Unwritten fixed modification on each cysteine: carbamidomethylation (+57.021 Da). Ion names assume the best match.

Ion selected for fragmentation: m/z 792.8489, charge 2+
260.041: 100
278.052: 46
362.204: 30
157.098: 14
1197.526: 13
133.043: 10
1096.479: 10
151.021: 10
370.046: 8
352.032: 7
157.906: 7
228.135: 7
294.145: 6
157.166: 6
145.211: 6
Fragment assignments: 362.204 y3, 1096.479 y9, 1197.526 y10, 157.098 b2, 228.135 b3, 133.043 immonium C(cam)
Interpretation: VGACTDEEM[+15.9949]TISQK
Confidence in the match: high, 90%
Could also be: n/a
Modifications: oxidation on M9
Precursor mass error: +1.6 ppm
Share of listed intensity explained: 30%
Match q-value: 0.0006
Taxon: Saccharomyces cerevisiae
Precursor neutral mass: 1583.683 Da
Residues the ladder does not order: V1-G2, D6-I11, S12-K14

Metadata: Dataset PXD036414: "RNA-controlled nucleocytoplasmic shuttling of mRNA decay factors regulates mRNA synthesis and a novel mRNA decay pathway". Derived from Saccharomyces cerevisiae. FLAG-tagged Xrn1 interactome affinity purified from yeast, separated by SDS-PAGE, in-gel trypsin digestion, LC-MS/MS on Q Exactive. Conditions of this sample: treatment: anti-FLAG pull-down (bait Xrn1-FLAG); extract: SDS-PAGE in-gel tryptic digest. Digest: trypsin. Spectra were acquired by HCD fragmentation; the instrument was Q Exactive.